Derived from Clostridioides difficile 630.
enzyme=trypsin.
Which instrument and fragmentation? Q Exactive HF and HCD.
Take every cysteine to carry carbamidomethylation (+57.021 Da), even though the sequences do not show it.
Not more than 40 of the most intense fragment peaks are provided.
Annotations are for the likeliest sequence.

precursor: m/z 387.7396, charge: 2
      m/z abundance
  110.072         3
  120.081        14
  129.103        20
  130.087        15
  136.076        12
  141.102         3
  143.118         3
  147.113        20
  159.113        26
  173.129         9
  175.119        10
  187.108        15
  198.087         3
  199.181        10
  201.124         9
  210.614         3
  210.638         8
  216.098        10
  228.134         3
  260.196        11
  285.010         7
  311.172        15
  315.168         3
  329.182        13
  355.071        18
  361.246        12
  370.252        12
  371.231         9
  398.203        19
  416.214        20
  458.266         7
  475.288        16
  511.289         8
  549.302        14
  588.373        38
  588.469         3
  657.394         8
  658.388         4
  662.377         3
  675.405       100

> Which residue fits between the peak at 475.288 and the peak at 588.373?
Measured gap 113.085 versus residue mass 113.084: a match to leucine or isoleucine (L/I).

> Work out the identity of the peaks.
147.113 y1; 260.196 y2; 361.246 y3; 475.288 y4; 588.373 y5; 675.405 y6; 187.108 b2; 129.103 y1-H2O; 130.087 y1-NH3; 458.266 y4-NH3; 657.394 y6-H2O; 159.113 a2; 173.129 internal SL-CO; 198.087 internal NT-H2O; 201.124 internal SL; 216.098 internal NT; 228.134 internal LN; 311.172 internal LNT-H2O; 315.168 internal SLN; 329.182 internal LNT; 416.214 internal SLNT

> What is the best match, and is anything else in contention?
VSLNTIK
Est. probability: 0.99
Next best: none

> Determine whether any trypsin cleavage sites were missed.
No missed sites.

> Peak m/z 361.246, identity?
That peak, m/z 361.246, is y3: the last 3 residues (TIK), charge 1+.